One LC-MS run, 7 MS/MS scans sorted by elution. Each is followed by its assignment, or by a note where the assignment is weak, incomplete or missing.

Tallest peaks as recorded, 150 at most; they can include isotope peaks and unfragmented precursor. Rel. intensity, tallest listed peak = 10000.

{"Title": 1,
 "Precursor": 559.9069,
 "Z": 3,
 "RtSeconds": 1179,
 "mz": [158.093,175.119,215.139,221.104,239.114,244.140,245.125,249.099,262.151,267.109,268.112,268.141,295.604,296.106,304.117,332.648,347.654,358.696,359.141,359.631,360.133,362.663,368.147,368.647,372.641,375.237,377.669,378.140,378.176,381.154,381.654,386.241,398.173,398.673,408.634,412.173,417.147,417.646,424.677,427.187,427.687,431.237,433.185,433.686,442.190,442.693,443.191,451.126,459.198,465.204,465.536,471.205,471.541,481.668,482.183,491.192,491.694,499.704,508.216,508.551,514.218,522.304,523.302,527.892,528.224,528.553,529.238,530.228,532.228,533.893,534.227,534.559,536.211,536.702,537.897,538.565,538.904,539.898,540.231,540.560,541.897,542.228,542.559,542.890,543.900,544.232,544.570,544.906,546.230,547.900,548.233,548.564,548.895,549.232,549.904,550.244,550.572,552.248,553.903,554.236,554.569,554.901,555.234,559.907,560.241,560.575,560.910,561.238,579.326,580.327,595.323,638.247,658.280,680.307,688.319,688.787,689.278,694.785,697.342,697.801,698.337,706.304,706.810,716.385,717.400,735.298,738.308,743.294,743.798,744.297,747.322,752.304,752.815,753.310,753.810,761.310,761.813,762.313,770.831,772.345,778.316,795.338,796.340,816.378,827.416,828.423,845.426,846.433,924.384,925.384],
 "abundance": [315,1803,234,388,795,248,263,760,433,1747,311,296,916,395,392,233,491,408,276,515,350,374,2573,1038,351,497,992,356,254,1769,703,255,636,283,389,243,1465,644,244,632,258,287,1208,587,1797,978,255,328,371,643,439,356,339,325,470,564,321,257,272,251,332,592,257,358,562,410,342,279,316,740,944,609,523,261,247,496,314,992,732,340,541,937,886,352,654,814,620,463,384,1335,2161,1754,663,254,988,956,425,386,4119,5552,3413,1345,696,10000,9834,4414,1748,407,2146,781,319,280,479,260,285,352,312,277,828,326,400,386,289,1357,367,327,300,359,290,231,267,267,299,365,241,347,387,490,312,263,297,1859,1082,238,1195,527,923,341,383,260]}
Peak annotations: y1 +R at 175.119 | y2 +S at 262.151 | y3 +I at 375.237 | y4 +F at 522.304 | y5 +G at 579.326 | y6 +H at 716.385 | y6^2+ at 358.696 | y7^2+ +E(ca) at 442.190 | y8^2+ +D at 499.704 | y11^2+ +ERQ at 706.304 | y11^3+ at 471.205 | y12^2+ +E at 770.831 | y12^3+ at 514.218 | b2 +HE at 267.109 | b4 +ER at 552.248 | b5 +Q at 680.307 | b6 +D at 795.338 | b6^2+ at 398.173 | b7^2+ +E(ca) at 481.668 | b12^2+ at 752.304 | y1-NH3 at 158.093 | y2-H2O at 244.140 | y2-NH3 at 245.125 | y7-H2O^2+ at 433.185 | y8-NH3^2+ at 491.192 | y12-NH3^2+ at 762.313 | b2-H2O at 249.099 | b3-H2O at 378.140 | b6-NH3 at 778.316 | b12-H2O^2+ at 743.294 | a2 at 239.114 | parent-H2O^3+ at 553.903 | parent-NH3^3+ at 554.236 | parent^3+ at 559.907 | ERQD internal at 529.238 | b2 iso1 at 268.112 | b6^2+ iso1 at 398.673 | y7-H2O^2+ iso1 at 433.686 | y7^2+ iso1 at 442.693 | y7^2+ iso2 at 443.191 | y11^3+ iso1 at 471.541 | y8-NH3^2+ iso1 at 491.694 | y4 iso1 at 523.302 | parent-NH3^3+ iso1 at 554.569 | parent-NH3^3+ iso2 at 554.901 | parent-NH3^3+ iso3 at 555.234 | parent^3+ iso1 at 560.241 | parent^3+ iso2 at 560.575 | parent^3+ iso3 at 560.910 | y5 iso1 at 580.327 | y11^2+ iso1 at 706.810 | b12-H2O^2+ iso1 at 743.798 | b12-H2O^2+ iso2 at 744.297 | b6 iso1 at 796.340
Candidates, best first:
1) HEERQDEHGFISR plus a calcium ion in place of two protons (+37.947 Da), site not determined: 90%
Source protein: Alpha-crystallin B chain (CRYAB, P02511)

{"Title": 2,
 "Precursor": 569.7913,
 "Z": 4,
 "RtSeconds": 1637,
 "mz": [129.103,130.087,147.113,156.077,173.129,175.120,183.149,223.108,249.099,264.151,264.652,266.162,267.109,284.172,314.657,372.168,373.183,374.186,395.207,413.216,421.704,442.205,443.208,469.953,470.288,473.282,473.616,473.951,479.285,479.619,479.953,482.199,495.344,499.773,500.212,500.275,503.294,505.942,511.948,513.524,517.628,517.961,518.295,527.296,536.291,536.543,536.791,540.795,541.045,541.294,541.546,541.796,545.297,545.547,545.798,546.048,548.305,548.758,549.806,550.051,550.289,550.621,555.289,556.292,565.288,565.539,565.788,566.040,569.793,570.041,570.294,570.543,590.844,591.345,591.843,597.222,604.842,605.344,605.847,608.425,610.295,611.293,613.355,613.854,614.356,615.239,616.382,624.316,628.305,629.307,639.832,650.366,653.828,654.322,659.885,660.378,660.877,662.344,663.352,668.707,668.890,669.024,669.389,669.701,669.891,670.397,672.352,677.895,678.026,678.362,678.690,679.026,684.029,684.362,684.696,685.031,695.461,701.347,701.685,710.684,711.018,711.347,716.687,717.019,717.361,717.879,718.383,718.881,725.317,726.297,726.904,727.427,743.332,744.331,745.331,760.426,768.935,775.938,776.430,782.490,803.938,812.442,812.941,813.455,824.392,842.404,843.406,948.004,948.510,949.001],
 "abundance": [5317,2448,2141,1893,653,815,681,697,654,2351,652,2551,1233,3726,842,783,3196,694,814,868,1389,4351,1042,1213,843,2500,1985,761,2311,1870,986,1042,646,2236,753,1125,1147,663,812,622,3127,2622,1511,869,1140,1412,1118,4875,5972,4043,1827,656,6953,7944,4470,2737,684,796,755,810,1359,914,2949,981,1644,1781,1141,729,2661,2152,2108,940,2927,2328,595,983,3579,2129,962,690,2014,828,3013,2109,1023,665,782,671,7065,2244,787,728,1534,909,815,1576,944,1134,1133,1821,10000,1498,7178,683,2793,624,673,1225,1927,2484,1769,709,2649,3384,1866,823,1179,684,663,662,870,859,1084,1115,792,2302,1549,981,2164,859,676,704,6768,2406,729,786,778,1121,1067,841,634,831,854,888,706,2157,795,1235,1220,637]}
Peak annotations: y1 +K at 147.113 | y2 +H at 284.172 | y3 +E at 413.216 | y5 +SQ at 628.305 | y5^2+ at 314.657 | y6 +D at 743.332 | y6^2+ at 372.168 | y7 +V at 842.404 | y7^2+ at 421.704 | y13^2+ at 768.935 | y14^2+ +S at 812.442 | b3 +RTD at 373.183 | b9^2+ at 548.758 | b11^2+ +PI at 653.828 | b12^2+ +K at 717.879 | b13^3+ +V at 511.948 | b14^3+ +D at 550.289 | b18^3+ at 710.684 | y1-H2O at 129.103 | y1-NH3 at 130.087 | y2-H2O at 266.162 | y3-H2O at 395.207 | y5-H2O at 610.295 | y6-H2O at 725.317 | y6-NH3 at 726.297 | y7-H2O at 824.392 | y13-NH3^2+ at 760.426 | y14-NH3^2+ at 803.938 | b4-H3PO4 at 442.205 | b5-H3PO4 at 555.289 | b9-H3PO4^2+ at 499.773 | b10-H3PO4^2+ at 548.305 | b11-H3PO4^2+ at 604.842 | b12-H3PO4^2+ at 668.890 | b14-H3PO4^2+ at 775.938 | b17-H3PO4^2+ at 948.004 | parent-H3PO4^4+ at 545.297 | parent-H2O^4+ at 565.288 | parent-NH3^4+ at 565.539 | parent^4+ at 569.793 | EH-H2O internal at 249.099 | EH internal at 267.109 | SQEH internal at 482.199 | RPIK internal at 495.344 | b3 iso1 at 374.186 | b4-H3PO4 iso1 at 443.208 | b9-H3PO4^2+ iso1 at 500.275 | parent-H3PO4^4+ iso1 at 545.547 | parent-H3PO4^4+ iso2 at 545.798 | parent-H3PO4^4+ iso3 at 546.048 | b14^3+ iso1 at 550.621 | b5-H3PO4 iso1 at 556.292 | parent-NH3^4+ iso1 at 565.788 | parent-NH3^4+ iso2 at 566.040 | parent^4+ iso1 at 570.041 | parent^4+ iso2 at 570.294 | parent^4+ iso3 at 570.543 | b11-H3PO4^2+ iso1 at 605.344 | b11-H3PO4^2+ iso2 at 605.847 | y5-H2O iso1 at 611.293 | y5 iso1 at 629.307 | b12-H3PO4^2+ iso1 at 669.389 | b12-H3PO4^2+ iso2 at 669.891 | b12-H3PO4^2+ iso3 at 670.397 | b18^3+ iso1 at 711.018 | b18^3+ iso2 at 711.347 | b12^2+ iso1 at 718.383 | b12^2+ iso2 at 718.881 | y6 iso1 at 744.331 | y6 iso2 at 745.331 | y14^2+ iso1 at 812.941 | y7 iso1 at 843.406 | b17-H3PO4^2+ iso1 at 948.510
Candidates, best first:
1) RTDS(ph)LSSLRPIKVDSQEHK: 90%
Share of listed intensity explained: 58%
Source protein: Beta-crystallin B2 (CRYBB2, P43320)

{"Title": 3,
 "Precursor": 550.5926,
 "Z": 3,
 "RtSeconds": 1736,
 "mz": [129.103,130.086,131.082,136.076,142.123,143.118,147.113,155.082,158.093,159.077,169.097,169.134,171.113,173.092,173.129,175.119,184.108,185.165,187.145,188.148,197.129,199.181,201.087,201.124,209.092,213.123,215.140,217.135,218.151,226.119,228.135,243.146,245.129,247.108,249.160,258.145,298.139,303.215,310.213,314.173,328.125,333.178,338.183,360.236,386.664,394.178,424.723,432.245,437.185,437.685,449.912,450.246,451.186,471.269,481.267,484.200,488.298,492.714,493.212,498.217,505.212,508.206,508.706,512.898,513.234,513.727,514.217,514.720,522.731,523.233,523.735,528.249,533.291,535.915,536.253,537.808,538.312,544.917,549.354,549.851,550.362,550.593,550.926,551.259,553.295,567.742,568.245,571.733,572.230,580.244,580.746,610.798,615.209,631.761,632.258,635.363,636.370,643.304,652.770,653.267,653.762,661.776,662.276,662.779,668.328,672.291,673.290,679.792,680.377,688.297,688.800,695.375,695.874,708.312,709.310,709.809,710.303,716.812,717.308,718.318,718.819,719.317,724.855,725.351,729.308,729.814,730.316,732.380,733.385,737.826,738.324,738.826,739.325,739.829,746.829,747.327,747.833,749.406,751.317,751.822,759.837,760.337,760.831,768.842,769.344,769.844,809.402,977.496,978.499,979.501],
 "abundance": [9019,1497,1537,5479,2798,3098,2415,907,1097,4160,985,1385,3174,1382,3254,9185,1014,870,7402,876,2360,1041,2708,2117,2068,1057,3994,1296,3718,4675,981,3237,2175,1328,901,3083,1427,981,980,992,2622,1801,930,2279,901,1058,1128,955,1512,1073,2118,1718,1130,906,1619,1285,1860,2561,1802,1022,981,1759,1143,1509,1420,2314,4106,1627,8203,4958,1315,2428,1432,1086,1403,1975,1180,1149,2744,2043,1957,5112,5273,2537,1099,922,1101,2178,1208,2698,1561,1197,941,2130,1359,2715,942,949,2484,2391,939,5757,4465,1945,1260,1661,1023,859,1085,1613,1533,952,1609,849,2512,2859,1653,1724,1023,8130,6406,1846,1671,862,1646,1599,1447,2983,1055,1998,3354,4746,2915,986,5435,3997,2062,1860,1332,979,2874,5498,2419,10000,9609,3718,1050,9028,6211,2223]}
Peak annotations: y1 +R at 175.119 | y2 +K at 303.215 | y3 +G at 360.236 | y4 +Q at 488.298 | y5 +F at 635.363 | y6 +N at 749.406 | y8^2+ +QE(ca) at 522.731 | y9^2+ +D at 580.244 | y10^2+ +Y at 661.776 | y11^2+ +I at 718.318 | y12^2+ +T at 768.842 | y12^3+ at 512.898 | b2 +IT at 215.140 | b12^2+ at 738.324 | y1-NH3 at 158.093 | y4-NH3 at 471.269 | y6-NH3 at 732.380 | y8-H2O^2+ at 513.727 | y8-NH3^2+ at 514.217 | y9-NH3^2+ at 571.733 | y10-H2O^2+ at 652.770 | y11-H2O^2+ at 709.310 | y11-NH3^2+ at 709.809 | y12-H2O^2+ at 759.837 | b2-H2O at 197.129 | b3-H2O at 310.213 | a2 at 187.145 | parent-NH3^3+ at 544.917 | parent^3+ at 550.593 | Y immonium at 136.076 | a2 iso1 at 188.148 | y12^3+ iso1 at 513.234 | y8-NH3^2+ iso1 at 514.720 | y8^2+ iso1 at 523.233 | y8^2+ iso2 at 523.735 | parent^3+ iso1 at 550.926 | parent^3+ iso2 at 551.259 | y9-NH3^2+ iso1 at 572.230 | y9^2+ iso1 at 580.746 | y5 iso1 at 636.370 | y10-H2O^2+ iso1 at 653.267 | y10^2+ iso1 at 662.276 | y10^2+ iso2 at 662.779 | y11^2+ iso1 at 718.819 | y11^2+ iso2 at 719.317 | y6-NH3 iso1 at 733.385 | b12^2+ iso1 at 738.826 | b12^2+ iso2 at 739.325 | b12^2+ iso3 at 739.829 | y12^2+ iso1 at 769.344 | y12^2+ iso2 at 769.844
Candidates, best first:
1) ITIYDQENFQGKR with a calcium ion in place of two protons (+37.947 Da) (unlocalised): 90%
Source protein: Beta-crystallin A3 (CRYBA1, P05813)

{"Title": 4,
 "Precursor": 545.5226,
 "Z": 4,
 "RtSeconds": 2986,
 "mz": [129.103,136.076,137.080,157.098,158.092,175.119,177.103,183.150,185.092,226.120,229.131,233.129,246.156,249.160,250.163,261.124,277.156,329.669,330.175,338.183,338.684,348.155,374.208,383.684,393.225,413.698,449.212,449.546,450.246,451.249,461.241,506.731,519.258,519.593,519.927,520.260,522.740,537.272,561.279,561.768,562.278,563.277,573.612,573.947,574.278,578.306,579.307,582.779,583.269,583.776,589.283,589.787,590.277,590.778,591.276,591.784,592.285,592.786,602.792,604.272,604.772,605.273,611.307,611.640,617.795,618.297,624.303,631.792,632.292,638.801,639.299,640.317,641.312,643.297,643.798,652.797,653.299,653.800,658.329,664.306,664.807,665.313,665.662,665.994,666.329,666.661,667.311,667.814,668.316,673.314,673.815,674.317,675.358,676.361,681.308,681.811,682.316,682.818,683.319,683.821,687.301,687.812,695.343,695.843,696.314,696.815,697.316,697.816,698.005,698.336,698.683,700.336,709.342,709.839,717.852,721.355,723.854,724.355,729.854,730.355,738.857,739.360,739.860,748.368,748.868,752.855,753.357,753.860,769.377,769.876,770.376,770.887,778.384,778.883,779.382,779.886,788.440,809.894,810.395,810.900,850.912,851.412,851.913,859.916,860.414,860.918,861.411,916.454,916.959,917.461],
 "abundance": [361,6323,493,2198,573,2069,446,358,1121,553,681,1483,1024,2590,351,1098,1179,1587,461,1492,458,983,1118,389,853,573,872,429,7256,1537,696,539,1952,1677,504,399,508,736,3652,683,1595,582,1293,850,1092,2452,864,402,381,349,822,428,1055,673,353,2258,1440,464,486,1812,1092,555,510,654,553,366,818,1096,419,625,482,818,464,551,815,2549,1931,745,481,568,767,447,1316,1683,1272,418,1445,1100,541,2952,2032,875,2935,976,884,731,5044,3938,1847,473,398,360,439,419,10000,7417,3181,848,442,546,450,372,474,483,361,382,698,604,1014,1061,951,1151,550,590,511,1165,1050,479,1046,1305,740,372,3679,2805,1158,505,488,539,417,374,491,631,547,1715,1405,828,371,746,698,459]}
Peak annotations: y1 +R at 175.119 | y2 +A at 246.156 | y3 +F at 393.225 | y4 +G at 450.246 | y5 +Q at 578.306 | y6 +P at 675.358 | y6^2+ at 338.183 | y7 +L at 788.440 | y9^2+ +GE(k) at 506.731 | y11^2+ +GL at 591.784 | y12^2+ +Y at 673.314 | y13^2+ +L at 729.854 | y14^2+ +P at 778.384 | y15^2+ +Y at 859.916 | y16^2+ +L at 916.454 | b2 +SP at 185.092 | b3 +Y at 348.155 | b4 +L at 461.241 | b5 +Y at 624.303 | b6 +P at 721.355 | y1-NH3 at 158.092 | y2-NH3 at 229.131 | y5-NH3 at 561.279 | y6-NH3 at 658.329 | y6-NH3^2+ at 329.669 | y11-H2O^2+ at 582.779 | y11-NH3^2+ at 583.269 | y12-H2O^2+ at 664.306 | y12-NH3^2+ at 664.807 | y14-H2O^2+ at 769.377 | y14-NH3^2+ at 769.876 | y15-H2O^2+ at 850.912 | y15-NH3^2+ at 851.412 | a2 at 157.098 | PQ internal at 226.120 | PY-CO internal at 233.129 | YL-CO internal at 249.160 | PY internal at 261.124 | YL internal at 277.156 | PYL internal at 374.208 | PYLY internal at 537.272 | Y immonium at 136.076 | Y immonium iso1 at 137.080 | YL-CO internal iso1 at 250.163 | y6-NH3^2+ iso1 at 330.175 | y6^2+ iso1 at 338.684 | y4 iso1 at 451.249 | y5-NH3 iso1 at 562.278 | y5-NH3 iso2 at 563.277 | y5 iso1 at 579.307 | y11-NH3^2+ iso1 at 583.776 | y11^2+ iso1 at 592.285 | y11^2+ iso2 at 592.786 | y12-NH3^2+ iso1 at 665.313 | y12^2+ iso1 at 673.815 | y12^2+ iso2 at 674.317 | y6 iso1 at 676.361 | y13^2+ iso1 at 730.355 | y14-NH3^2+ iso1 at 770.376 | y14^2+ iso1 at 778.883 | y14^2+ iso2 at 779.382 | y14^2+ iso3 at 779.886 | y15-NH3^2+ iso1 at 851.913 | y15^2+ iso1 at 860.414 | y15^2+ iso2 at 860.918 | y16^2+ iso1 at 916.959 | y16^2+ iso2 at 917.461
Candidates, best first:
1) SPYLYPLYGLGELPQGFAR + a potassium ion in place of a proton (+37.956 Da) (site open): 90%

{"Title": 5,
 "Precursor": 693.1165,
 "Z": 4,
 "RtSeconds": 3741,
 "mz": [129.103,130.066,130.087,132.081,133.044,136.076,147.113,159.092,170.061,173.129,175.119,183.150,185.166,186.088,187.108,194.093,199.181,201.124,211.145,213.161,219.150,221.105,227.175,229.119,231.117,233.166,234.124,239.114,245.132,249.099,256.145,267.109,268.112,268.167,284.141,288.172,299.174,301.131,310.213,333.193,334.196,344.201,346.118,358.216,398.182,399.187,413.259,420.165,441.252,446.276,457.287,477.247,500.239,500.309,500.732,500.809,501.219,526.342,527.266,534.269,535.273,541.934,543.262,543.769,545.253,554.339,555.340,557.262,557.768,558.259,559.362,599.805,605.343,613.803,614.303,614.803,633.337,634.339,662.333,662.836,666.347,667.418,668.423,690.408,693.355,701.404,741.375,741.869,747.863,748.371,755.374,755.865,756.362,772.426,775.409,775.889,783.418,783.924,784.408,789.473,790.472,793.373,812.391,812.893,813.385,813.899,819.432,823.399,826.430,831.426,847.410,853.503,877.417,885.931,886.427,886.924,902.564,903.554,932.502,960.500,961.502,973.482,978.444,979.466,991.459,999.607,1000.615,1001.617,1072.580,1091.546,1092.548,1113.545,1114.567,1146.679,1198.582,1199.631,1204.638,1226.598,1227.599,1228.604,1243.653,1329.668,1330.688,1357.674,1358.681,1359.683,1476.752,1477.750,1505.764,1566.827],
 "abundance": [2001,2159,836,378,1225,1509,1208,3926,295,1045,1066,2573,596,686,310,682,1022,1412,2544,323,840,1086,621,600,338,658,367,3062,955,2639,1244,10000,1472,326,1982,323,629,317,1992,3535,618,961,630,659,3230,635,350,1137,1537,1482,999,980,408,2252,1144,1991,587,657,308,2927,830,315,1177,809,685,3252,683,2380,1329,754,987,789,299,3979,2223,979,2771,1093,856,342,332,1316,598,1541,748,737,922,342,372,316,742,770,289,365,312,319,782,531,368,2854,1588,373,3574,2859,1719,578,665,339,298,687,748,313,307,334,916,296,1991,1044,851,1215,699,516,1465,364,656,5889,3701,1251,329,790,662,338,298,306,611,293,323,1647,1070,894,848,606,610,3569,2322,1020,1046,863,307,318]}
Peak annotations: -
Candidates, best first: unknown

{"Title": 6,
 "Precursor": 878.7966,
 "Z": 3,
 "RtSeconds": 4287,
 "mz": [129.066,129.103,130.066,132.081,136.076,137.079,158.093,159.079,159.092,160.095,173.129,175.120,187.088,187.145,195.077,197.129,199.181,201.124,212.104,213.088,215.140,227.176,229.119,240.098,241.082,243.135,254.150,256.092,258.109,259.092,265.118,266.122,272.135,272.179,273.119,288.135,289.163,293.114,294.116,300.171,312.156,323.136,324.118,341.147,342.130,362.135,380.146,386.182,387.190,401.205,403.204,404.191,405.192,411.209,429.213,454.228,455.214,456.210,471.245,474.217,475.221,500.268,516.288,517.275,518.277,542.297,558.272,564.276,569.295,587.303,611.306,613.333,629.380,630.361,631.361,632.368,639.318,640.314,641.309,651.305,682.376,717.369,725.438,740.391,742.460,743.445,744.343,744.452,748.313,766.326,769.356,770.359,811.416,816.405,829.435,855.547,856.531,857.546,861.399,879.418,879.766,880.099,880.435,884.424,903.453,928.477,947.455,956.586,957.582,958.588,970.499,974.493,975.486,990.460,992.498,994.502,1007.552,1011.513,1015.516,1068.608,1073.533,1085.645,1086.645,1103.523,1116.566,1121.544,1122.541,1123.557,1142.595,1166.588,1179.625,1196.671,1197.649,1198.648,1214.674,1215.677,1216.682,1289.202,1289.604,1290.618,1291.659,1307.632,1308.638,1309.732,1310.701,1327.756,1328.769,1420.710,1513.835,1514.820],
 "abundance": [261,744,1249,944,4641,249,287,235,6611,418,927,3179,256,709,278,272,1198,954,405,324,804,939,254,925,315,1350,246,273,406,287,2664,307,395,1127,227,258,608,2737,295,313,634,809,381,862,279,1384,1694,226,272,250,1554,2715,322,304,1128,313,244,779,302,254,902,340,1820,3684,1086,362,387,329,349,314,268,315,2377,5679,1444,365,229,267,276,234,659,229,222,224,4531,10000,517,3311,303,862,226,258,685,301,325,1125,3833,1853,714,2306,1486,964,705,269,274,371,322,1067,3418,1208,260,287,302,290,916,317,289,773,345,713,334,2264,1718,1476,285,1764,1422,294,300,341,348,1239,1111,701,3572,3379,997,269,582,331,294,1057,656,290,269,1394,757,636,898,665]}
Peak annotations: y1 +R at 175.120 | y2 +N at 289.163 | y3 +N(deam) at 404.191 | y4 +L at 517.275 | y5 +I at 630.361 | y6 +I at 743.445 | y7 +I at 856.531 | y8 +T at 957.582 | y9 +Q at 1085.645 | y10 +E at 1214.674 | y11 +I at 1327.756 | y12 +W at 1513.835 | b2 +YE at 293.114 | b3 +S at 380.146 | b5 +LA at 564.276 | b6 +S at 651.305 | b7 +D at 766.326 | b9 +LL at 992.498 | b10 +E at 1121.544 | b11 +W at 1307.632 | b12 +I at 1420.710 | y1-NH3 at 158.093 | y2-NH3 at 272.135 | y3-H2O at 386.182 | y5-NH3 at 613.333 | y9-NH3 at 1068.608 | y10-H2O at 1196.671 | y10-NH3 at 1197.649 | b3-H2O at 362.135 | b4-H2O at 475.221 | b7-H2O at 748.313 | b8-H2O at 861.399 | b9-H2O at 974.493 | b10-H2O at 1103.523 | b11-H2O at 1289.604 | a2 at 265.118 | AS internal at 159.079 | SL-CO internal at 173.129 | TI-CO internal at 187.145 | TI-H2O internal at 197.129 | LL-CO internal at 199.181 | SL internal at 201.124 | TI internal at 215.140 | LL internal at 227.176 | DL internal at 229.119 | EQ-H2O internal at 240.098 | LE internal at 243.135 | EQ internal at 258.109 | WI-CO internal at 272.179 | WI internal at 300.171 | LASD internal at 387.190 | ESLA internal at 401.205 | LEW internal at 429.213 | DLLE internal at 471.245 | LLEW internal at 542.297 | Y immonium at 136.076 | W immonium at 159.092 | Y immonium iso1 at 137.079 | W immonium iso1 at 160.095 | a2 iso1 at 266.122 | b2 iso1 at 294.116 | y3 iso1 at 405.192 | y4 iso1 at 518.277 | y5 iso1 at 631.361 | y5 iso2 at 632.368 | y6 iso1 at 744.452 | y8 iso1 at 958.588 | y9 iso1 at 1086.645 | b10 iso1 at 1122.541 | y10-NH3 iso1 at 1198.648 | y10 iso1 at 1215.677 | y10 iso2 at 1216.682 | b11-H2O iso1 at 1290.618 | b11 iso1 at 1308.638 | y11 iso1 at 1328.769
Candidates, best first:
1) YESLASDLLEWIEQTIIILN(deam)NR: 95%
Share of listed intensity explained: 71%
Source protein: Spectrin beta chain, non-erythrocytic 1 (SPTBN1, Q01082)

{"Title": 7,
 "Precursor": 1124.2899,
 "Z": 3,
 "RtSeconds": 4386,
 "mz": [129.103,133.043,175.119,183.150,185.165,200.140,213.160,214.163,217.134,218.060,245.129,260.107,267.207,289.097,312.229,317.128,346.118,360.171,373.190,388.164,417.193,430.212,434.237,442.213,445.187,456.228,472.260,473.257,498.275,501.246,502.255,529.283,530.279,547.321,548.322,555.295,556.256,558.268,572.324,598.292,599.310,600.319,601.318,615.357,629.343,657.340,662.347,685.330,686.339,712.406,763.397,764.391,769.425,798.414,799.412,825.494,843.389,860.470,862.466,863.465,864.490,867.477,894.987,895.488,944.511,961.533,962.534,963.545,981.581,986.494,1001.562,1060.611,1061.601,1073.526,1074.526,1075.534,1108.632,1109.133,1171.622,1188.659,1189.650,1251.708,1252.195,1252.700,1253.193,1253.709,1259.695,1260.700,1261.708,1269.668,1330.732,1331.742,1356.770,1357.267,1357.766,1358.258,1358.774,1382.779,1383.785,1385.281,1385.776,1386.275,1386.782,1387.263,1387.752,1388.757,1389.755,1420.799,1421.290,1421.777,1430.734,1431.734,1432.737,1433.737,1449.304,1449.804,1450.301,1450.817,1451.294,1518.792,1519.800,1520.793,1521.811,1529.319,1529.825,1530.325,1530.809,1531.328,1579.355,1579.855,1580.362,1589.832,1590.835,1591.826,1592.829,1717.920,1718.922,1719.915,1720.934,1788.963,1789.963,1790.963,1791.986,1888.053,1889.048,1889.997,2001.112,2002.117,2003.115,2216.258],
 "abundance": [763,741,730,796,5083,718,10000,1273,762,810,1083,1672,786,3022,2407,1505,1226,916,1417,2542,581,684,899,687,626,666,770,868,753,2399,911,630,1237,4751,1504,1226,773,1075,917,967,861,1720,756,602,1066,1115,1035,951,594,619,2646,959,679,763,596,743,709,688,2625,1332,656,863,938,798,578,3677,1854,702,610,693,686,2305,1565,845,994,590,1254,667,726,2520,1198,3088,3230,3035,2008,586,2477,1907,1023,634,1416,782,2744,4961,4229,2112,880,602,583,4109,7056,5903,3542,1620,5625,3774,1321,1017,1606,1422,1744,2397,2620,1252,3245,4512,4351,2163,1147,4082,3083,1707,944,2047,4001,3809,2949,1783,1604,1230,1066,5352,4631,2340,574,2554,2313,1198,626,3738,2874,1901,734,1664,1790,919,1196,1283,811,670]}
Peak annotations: y1 +R at 175.119 | y4 +SAT at 434.237 | y5 +L at 547.321 | y6 +D at 662.347 | y7 +T at 763.397 | y8 +V at 862.466 | y9 +V at 961.533 | y10 +V at 1060.611 | y11 +Q at 1188.659 | y12 +A at 1259.695 | y13 +A at 1330.732 | y14 +G at 1387.752 | y15 +M at 1518.792 | y16 +A at 1589.832 | y17 +K at 1717.920 | y18 +A at 1788.963 | y18^2+ at 894.987 | y19 +V at 1888.053 | y19^2+ at 944.511 | y20 +L at 2001.112 | y25^2+ at 1251.708 | y27^2+ +PI at 1356.770 | y28^2+ +G at 1385.281 | y29^2+ +A at 1420.799 | y30^2+ +G at 1449.304 | y31^2+ +C(cam) at 1529.319 | b2 +VL at 213.160 | b3 +V at 312.229 | b4 +C(cam) at 472.260 | b5 +G at 529.283 | b6 +A at 600.319 | b7 +G at 657.340 | b9 +PI at 867.477 | y11-NH3 at 1171.622 | a2 at 185.165 | a6 at 572.324 | a7 at 629.343 | AK internal at 200.140 | C(cam)G internal at 218.060 | VC(cam) internal at 260.107 | C(cam)GA internal at 289.097 | VC(cam)G internal at 317.128 | C(cam)GAG internal at 346.118 | LVC(cam) internal at 373.190 | VC(cam)GA internal at 388.164 | LVC(cam)G internal at 430.212 | PIGMV internal at 498.275 | C(cam) immonium at 133.043 | b2 iso1 at 214.163 | y5 iso1 at 548.322 | b6 iso1 at 601.318 | y8 iso1 at 863.465 | y18^2+ iso1 at 895.488 | y9 iso1 at 962.534 | y9 iso2 at 963.545 | y12 iso1 at 1260.700 | y12 iso2 at 1261.708 | y13 iso1 at 1331.742 | y27^2+ iso1 at 1357.267 | y27^2+ iso2 at 1357.766 | y27^2+ iso3 at 1358.258 | y28^2+ iso1 at 1385.776 | y28^2+ iso2 at 1386.275 | y28^2+ iso3 at 1386.782 | y14 iso1 at 1388.757 | y14 iso2 at 1389.755 | y29^2+ iso1 at 1421.290 | y30^2+ iso1 at 1449.804 | y30^2+ iso2 at 1450.301 | y15 iso1 at 1519.800 | y15 iso2 at 1520.793 | y31^2+ iso1 at 1529.825 | y31^2+ iso2 at 1530.325 | y16 iso1 at 1590.835 | y16 iso2 at 1591.826 | y16 iso3 at 1592.829 | y17 iso1 at 1718.922 | y17 iso2 at 1719.915 | y18 iso1 at 1789.963 | y18 iso2 at 1790.963 | y19 iso1 at 1889.048 | y20 iso1 at 2002.117 | y20 iso2 at 2003.115
Candidates, best first:
1) VLVC(cam)GAGPIGMVTLLVAKAMGAAQVVVTDLSATR picked at isotope +2: 99%
Share of listed intensity explained: 72%
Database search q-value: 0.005
Source protein: Sorbitol dehydrogenase (SORD, Q00796)

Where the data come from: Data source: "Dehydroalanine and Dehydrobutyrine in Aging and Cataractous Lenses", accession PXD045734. Derived from Homo sapiens. Sample conditions: material: lens fiber cells; extract: urea-soluble fraction. For digestion, trypsin was used. Instrument: Q Exactive, HCD.